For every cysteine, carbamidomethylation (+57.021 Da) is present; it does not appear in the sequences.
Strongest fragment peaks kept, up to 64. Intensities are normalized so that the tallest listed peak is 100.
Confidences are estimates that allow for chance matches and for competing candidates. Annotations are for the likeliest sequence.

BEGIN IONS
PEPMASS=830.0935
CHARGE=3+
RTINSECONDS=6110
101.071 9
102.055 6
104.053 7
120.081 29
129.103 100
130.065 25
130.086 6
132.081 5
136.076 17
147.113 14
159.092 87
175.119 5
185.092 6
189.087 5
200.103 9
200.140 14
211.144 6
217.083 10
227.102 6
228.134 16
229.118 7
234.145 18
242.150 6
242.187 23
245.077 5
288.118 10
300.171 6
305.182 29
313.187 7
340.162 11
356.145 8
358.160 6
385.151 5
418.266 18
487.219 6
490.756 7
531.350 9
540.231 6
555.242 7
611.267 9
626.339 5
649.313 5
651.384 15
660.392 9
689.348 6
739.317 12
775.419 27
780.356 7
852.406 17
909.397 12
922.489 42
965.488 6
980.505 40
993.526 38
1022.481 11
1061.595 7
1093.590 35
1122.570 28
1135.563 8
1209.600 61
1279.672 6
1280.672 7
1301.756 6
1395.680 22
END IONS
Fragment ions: y1 +K (147.113); y2 +S (234.145); y3 +A (305.182); y4 +L (418.266); y5 +L (531.350); y6 +E (660.392); y7 +D (775.419); y8 +F (922.489); y9 +A (993.526); y10 +E (1122.570); y11 +S (1209.600); y12 +W (1395.680); b2 +IK (242.187); b9 (980.505); b9++ (490.756); b10 +L (1093.590); b11 +W (1279.672); y1-H2O (129.103); y1-NH3 (130.086); int PS (185.092); int SE-CO (189.087); int AQ (200.103); int SE (217.083); int PE (227.102); int QL (242.150); int DE (245.077); int SEA (288.118); int LW (300.171); int KPS (313.187); int PEE (356.145); int DEL (358.160); int PSPEE (540.231); int PEEAQ (555.242); int PSPEEA (611.267); Imm-Q (101.071); Imm-E (102.055); Imm-F (120.081); Imm-W (159.092); b11 isotope (1280.672)
Best match: IKPSPEEAQLWSEAFDELLASK
Chance of being right: 0.99
Chemical formula: C113H174N26O37 | Calculated mass: 2487.2533 Da | Precursor error: +2.1 ppm | Explained intensity: 76% | Cleavages seen: 14 of 21 | Protein: Regulator of G-protein signaling 2 (RGS2, P41220) | Protein positions: 70-91

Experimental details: Species sampled: Homo sapiens. Sample details: material: kidney tissue; method: LC-MS/MS, Q Exactive HF. Fragmentation was carried out by HCD.